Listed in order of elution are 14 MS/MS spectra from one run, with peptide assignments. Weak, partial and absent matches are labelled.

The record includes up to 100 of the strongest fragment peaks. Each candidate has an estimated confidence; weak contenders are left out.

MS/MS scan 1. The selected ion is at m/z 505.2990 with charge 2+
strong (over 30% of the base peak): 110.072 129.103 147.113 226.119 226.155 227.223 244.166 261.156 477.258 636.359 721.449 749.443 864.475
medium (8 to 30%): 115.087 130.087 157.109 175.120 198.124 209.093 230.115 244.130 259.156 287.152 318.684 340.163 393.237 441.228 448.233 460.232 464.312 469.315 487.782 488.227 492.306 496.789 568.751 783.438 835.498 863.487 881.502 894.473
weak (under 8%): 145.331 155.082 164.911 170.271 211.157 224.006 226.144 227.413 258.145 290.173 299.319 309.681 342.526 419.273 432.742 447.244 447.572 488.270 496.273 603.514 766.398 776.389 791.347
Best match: RVHVSGLNK
Estimated confidence: probable
Runners-up: none close
Chemical formula: C43H76N16O12
Calculated mass: 1008.5829 Da
Matched intensity: 42%
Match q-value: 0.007
From protein: Adipocyte plasma membrane-associated protein (apmap, Q803F5)
Order not shown by the fragments: R1-H3
Annotated peaks:
110.072 → immonium H
129.103 → y(1)-H2O
130.087 → y(1)-NH3
147.113 → y(1)
244.130 → y(2)-NH3
258.145 → internal SGL
261.156 → y(2)
290.173 → b(5)(2+)
309.681 → b(6)-H2O(2+)
318.684 → b(6)(2+)
393.237 → b(3)
464.312 → a(4)
492.306 → b(4)
496.789 → precursor-NH3(2+)
636.359 → b(6)
721.449 → a(7)
749.443 → b(7)
835.498 → a(8)
863.487 → b(8)

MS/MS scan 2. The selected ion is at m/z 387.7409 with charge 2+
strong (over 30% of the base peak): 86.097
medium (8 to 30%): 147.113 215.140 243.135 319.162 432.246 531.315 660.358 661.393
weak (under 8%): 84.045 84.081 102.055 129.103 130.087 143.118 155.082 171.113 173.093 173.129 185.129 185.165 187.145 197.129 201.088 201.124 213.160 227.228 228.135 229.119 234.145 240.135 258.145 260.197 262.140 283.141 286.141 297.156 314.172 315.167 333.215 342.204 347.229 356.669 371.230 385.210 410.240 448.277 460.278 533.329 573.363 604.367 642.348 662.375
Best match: LGGVTISK
Estimated confidence: probable
Runners-up: none close
Chemical formula: C34H63N9O11
Calculated mass: 773.4647 Da
Matched intensity: 58%
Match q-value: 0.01
From protein: 5-taurinomethyluridine-[tRNA] synthase subunit MTO1, mitochondrial isoform X1 (mto1, A0A8M3B787)
Order not shown by the fragments: none
Annotated peaks:
84.081 → immonium K-NH3
86.097 → immonium L/I
129.103 → y(1)-H2O
130.087 → y(1)-NH3
143.118 → a(2)
147.113 → y(1)
171.113 → b(2)
173.129 → internal VT-CO
187.145 → internal TI-CO
197.129 → internal TI-H2O
201.124 → internal VT
215.140 → internal TI
228.135 → b(3)
234.145 → y(2)
240.135 → internal GVT-H2O
258.145 → internal GVT
315.167 → internal GGVT
347.229 → y(3)
371.230 → internal GVTI
410.240 → b(5)-H2O
448.277 → y(4)
604.367 → y(6)
661.393 → y(7)

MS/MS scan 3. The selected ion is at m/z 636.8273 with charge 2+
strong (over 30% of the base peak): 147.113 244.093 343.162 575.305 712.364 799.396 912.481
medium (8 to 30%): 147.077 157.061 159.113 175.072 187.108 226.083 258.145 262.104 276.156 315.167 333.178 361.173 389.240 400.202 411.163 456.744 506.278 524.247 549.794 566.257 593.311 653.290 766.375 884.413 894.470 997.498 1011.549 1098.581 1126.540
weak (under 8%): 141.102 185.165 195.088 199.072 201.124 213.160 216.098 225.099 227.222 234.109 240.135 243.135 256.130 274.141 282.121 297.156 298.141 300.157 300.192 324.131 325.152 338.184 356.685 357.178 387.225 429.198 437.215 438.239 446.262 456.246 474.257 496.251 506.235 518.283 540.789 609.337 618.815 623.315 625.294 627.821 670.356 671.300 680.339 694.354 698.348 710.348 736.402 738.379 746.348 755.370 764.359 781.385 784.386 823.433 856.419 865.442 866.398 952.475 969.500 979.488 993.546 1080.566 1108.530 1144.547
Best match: DINNQIGELEK
Estimated confidence: likely
Runners-up: none close
Annotated peaks:
147.113 → y(1)
201.124 → a(2)
258.145 → y(2)-H2O
276.156 → y(2)
300.157 → internal IGE
315.167 → a(3)
325.152 → b(3)-H2O
343.162 → b(3)
389.240 → y(3)
429.198 → internal GELE
456.744 → y(8)-H2O(2+)
518.283 → y(4)
575.305 → y(5)
627.821 → precursor-H2O(2+)
670.356 → a(6)
680.339 → b(6)-H2O
698.348 → b(6)
755.370 → b(7)
856.419 → a(8)
866.398 → b(8)-H2O
884.413 → b(8)
912.481 → y(8)-H2O
969.500 → a(9)
979.488 → b(9)-H2O
997.498 → b(9)
1108.530 → b(10)-H2O
1126.540 → b(10)

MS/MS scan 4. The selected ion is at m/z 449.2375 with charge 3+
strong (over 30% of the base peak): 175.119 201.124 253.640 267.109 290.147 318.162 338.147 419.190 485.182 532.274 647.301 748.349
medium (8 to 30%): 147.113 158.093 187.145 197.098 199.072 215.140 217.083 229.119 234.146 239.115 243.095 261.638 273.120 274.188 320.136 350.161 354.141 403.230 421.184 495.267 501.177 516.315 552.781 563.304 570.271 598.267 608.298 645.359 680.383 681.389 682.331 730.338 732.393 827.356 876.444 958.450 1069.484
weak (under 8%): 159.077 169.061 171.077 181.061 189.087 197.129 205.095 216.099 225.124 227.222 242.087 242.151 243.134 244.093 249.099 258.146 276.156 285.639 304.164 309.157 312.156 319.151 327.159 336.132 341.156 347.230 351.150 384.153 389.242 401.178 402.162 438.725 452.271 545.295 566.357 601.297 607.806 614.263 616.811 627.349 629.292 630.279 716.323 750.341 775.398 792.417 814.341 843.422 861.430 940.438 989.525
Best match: LQDLTDRDLEK
Estimated confidence: probable
Runners-up: none close
Chemical formula: C56H96N16O22
Calculated mass: 1344.6885 Da
Matched intensity: 11%
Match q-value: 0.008
From protein: Hypoxia up-regulated protein 1 (hyou1, Q7ZUW2)
Order not shown by the fragments: D6-D8
Annotated peaks:
147.113 → y(1)
225.124 → b(2)-NH3
242.151 → b(2)
258.146 → y(2)-H2O
276.156 → y(2)
389.242 → y(3)
438.725 → y(7)(2+)
495.267 → y(8)(2+)
552.781 → y(9)(2+)
607.806 → y(10)-H2O(2+)
608.298 → y(10)-NH3(2+)
616.811 → y(10)(2+)
775.398 → y(6)
876.444 → y(7)
940.438 → b(8)-NH3
989.525 → y(8)
Looks chimeric with: HEAM[+15.9949]ITDLEDR/3 at m/z 449.21, with y(1) 175.119, b(2) 267.109, y(2) 290.147, b(3) 338.147, y(3) 419.190, b(4) 485.182, y(4) 532.274, b(5) 598.267, y(5) 647.301, y(6) 748.349, b(7) 814.341, y(7) 861.430

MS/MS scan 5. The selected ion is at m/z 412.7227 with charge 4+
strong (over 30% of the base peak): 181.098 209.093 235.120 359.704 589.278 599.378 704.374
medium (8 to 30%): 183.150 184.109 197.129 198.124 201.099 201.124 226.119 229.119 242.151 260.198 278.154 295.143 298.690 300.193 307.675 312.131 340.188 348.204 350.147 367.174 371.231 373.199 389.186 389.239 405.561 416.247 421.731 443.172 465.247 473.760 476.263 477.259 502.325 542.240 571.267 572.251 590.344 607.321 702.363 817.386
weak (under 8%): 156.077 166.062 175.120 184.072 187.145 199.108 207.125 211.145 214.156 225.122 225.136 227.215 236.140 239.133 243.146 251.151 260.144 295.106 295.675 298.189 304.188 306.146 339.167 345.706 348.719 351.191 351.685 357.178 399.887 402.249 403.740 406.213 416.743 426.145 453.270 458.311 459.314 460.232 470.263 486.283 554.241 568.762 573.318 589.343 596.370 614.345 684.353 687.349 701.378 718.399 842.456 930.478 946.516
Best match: no confident match

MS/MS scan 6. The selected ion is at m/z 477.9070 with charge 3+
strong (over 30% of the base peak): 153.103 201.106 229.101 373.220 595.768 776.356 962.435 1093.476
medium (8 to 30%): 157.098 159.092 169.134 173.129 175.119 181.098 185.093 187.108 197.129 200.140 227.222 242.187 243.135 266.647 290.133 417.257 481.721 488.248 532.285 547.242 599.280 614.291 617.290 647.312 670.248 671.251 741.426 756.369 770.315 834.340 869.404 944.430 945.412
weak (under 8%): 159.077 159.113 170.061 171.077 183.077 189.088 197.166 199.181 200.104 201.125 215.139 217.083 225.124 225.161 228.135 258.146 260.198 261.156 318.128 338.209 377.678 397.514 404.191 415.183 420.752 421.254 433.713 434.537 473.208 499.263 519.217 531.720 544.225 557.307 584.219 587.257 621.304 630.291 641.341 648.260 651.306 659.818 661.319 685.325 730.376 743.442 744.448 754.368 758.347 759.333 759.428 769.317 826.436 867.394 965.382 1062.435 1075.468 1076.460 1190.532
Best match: no reliable match

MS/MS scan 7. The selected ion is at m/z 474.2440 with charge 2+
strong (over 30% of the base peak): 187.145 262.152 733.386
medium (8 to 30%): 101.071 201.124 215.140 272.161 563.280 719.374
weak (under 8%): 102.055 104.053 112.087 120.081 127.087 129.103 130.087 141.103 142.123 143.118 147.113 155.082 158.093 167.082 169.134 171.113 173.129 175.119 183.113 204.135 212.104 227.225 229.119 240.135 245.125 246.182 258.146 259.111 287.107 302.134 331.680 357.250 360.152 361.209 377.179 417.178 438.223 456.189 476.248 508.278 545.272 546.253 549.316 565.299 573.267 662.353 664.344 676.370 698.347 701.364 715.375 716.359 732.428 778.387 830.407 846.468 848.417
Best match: VEGPGFDVK
Estimated confidence: probable
Runners-up: none close
Chemical formula: C43H66N10O14
Calculated mass: 946.4760 Da
Matched intensity: 18%
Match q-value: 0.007
From protein: AHNAK nucleoprotein (ahnak, F1QZ50)
Order not shown by the fragments: none
Annotated peaks:
102.055 → immonium E
120.081 → immonium F
129.103 → y(1)-H2O
130.087 → y(1)-NH3
147.113 → y(1)
201.124 → a(2)
229.119 → b(2)
246.182 → y(2)
258.146 → a(3)
331.680 → y(6)(2+)
361.209 → y(3)
508.278 → y(4)
565.299 → y(5)
662.353 → y(6)
701.364 → y(7)-H2O
719.374 → y(7)
830.407 → y(8)-H2O
848.417 → y(8)
Looks chimeric with: TIGISVDSR/2 at m/z 474.26, with y(1) 175.119, b(2) 215.140, y(2) 262.152, b(3) 272.161, y(3) 377.179, y(4) 476.248, y(5) 563.280, y(7) 733.386, y(8) 846.468

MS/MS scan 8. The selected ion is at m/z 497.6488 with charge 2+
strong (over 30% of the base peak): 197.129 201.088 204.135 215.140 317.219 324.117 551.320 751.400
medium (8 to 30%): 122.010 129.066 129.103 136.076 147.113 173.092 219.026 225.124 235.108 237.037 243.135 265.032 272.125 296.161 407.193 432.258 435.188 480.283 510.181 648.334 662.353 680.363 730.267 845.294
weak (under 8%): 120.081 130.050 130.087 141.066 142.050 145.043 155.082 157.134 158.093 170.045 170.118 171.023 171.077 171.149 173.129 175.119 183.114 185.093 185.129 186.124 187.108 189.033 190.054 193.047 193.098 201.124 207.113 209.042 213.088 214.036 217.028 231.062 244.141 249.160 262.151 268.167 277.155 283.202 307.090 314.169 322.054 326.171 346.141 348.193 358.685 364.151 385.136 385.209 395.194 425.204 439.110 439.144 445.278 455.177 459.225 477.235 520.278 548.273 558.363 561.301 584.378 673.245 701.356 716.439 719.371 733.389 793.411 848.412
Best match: C[+45.9877]DGYADC[+45.9877]R
Estimated confidence: probable
Runners-up: none close
From protein: Uncharacterized protein si:dkey-88l16.3 isoform X1 (si:dkey-88l16.3, A0AC58GLH5)
Annotated peaks:
122.010 → a(1)
136.076 → immonium Y
158.093 → y(1)-NH3
175.119 → y(1)
237.037 → a(2)
265.032 → b(2)
307.090 → y(2)-NH3
322.054 → b(3)
324.117 → y(2)
439.144 → y(3)
510.181 → y(4)
673.245 → y(5)
730.267 → y(6)
845.294 → y(7)
Looks chimeric with: EIAEAYLGK/2 at m/z 497.27, with y(1) 147.113, y(2) 204.135, b(2) 243.135, y(3) 317.219, y(4) 480.283, y(5) 551.320, y(6) 680.363, y(7) 751.400

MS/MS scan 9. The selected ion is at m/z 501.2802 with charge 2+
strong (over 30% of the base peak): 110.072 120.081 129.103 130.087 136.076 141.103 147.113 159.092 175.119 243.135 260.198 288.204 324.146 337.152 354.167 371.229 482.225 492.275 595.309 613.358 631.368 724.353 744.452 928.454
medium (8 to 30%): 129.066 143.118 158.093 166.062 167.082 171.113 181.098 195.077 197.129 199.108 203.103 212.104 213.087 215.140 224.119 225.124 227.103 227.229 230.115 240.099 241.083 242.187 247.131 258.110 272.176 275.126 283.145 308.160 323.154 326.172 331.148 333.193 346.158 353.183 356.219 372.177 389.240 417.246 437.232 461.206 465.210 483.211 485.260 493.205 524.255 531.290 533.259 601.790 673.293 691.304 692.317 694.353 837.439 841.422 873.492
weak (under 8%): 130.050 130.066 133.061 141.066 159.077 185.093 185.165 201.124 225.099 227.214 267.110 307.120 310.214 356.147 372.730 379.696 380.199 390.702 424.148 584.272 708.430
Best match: QELELELK
Estimated confidence: probable
Runners-up: none close
Chemical formula: C44H76N10O16
Calculated mass: 1000.5441 Da
Matched intensity: 42%
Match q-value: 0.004
From protein: Plectin (pleca, A0A8M9P1W1)
Order not shown by the fragments: E4-L5
Annotated peaks:
129.103 → y(1)-H2O
130.087 → y(1)-NH3
147.113 → y(1)
230.115 → a(2)
240.099 → b(2)-H2O
241.083 → b(2)-NH3
242.187 → y(2)-H2O
258.110 → b(2)
260.198 → y(2)
353.183 → b(3)-H2O
354.167 → b(3)-NH3
356.219 → internal LEL
371.229 → y(3)-H2O
372.177 → internal ELE
372.730 → y(6)(2+)
389.240 → y(3)
482.225 → b(4)-H2O
483.211 → b(4)-NH3
485.260 → internal ELEL
492.275 → precursor-H2O(2+)
595.309 → b(5)-H2O
613.358 → y(5)-H2O
631.368 → y(5)
724.353 → b(6)-H2O
744.452 → y(6)
837.439 → b(7)-H2O
873.492 → y(7)

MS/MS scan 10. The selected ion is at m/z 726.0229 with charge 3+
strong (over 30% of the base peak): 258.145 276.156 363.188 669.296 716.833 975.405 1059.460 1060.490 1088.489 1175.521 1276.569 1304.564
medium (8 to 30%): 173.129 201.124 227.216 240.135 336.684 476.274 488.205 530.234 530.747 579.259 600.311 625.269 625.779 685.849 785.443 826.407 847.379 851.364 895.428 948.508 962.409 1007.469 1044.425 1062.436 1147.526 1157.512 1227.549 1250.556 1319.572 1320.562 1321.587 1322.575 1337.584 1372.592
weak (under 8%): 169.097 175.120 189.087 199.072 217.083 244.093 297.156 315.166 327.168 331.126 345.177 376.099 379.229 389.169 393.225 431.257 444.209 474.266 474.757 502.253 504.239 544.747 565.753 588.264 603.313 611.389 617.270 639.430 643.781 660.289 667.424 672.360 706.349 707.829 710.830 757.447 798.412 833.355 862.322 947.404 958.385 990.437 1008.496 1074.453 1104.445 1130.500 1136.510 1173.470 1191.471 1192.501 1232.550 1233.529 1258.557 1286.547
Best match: none found

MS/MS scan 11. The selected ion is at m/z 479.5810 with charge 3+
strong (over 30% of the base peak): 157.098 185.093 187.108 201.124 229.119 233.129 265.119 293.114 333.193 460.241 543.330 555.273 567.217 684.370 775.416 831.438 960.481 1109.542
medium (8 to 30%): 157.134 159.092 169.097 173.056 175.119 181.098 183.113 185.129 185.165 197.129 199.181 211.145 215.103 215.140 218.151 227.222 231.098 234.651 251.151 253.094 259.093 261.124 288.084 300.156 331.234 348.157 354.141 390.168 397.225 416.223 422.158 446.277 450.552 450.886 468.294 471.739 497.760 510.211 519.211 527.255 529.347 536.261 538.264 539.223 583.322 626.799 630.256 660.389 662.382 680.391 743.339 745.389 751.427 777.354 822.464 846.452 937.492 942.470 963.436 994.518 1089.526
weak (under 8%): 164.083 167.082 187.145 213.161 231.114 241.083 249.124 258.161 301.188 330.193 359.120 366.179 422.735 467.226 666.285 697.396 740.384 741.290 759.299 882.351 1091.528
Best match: no confident match
Some peaks fit a peptide that may have been co-isolated: LADMGIAIR/2 at m/z 480.27, with y(1) 175.119, b(2) 185.129, b(3) 300.156, y(5) 529.347, y(6) 660.389, y(7) 775.416, y(8) 846.452

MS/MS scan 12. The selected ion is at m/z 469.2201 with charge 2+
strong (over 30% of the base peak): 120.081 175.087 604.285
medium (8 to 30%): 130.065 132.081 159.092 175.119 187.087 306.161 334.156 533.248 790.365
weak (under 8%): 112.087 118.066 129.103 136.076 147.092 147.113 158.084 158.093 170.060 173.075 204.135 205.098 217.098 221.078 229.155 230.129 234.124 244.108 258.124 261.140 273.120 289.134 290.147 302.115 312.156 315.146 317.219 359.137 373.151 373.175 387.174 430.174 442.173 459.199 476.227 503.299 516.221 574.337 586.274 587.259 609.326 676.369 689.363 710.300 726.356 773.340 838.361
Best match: VC[+45.9877]DAWLGK
Estimated confidence: probable
Runners-up: none close
From protein: ATP-dependent DNA helicase (recql, A0A8M9PHB7)
Annotated peaks:
129.103 → y(1)-H2O
147.113 → y(1)
159.092 → immonium W
204.135 → y(2)
221.078 → a(2)
317.219 → y(3)
503.299 → y(4)
574.337 → y(5)
689.363 → y(6)
838.361 → y(7)

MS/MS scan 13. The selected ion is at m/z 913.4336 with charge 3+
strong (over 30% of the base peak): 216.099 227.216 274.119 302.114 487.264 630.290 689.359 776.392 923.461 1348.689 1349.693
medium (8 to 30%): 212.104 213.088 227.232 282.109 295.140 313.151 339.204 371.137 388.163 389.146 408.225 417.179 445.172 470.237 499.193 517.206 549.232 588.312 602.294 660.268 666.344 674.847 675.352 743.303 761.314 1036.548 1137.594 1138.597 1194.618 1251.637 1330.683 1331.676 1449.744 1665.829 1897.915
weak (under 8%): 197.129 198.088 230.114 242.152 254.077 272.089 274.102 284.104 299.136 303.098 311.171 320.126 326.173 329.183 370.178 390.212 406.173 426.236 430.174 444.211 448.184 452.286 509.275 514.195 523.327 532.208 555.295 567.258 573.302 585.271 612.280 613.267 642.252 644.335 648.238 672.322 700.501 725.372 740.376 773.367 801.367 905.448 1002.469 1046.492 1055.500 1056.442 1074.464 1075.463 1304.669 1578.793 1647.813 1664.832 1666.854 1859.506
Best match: not identified

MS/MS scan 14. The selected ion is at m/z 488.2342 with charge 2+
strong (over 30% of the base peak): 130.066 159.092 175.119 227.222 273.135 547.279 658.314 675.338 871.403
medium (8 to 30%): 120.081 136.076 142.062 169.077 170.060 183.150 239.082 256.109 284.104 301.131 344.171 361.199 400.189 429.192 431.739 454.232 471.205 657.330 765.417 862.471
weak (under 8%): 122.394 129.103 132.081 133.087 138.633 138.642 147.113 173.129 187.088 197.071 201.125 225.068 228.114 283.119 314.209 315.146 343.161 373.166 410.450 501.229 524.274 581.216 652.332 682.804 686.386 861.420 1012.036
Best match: unknown

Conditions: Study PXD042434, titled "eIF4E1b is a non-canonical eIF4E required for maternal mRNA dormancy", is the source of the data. The sample originates from Danio rerio. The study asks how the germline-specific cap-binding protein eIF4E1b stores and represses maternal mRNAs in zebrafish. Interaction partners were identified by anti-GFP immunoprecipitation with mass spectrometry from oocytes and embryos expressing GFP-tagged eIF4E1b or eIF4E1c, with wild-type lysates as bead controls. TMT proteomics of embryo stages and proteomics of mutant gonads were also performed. The protease used was trypsin. The peptide ions were fragmented by HCD.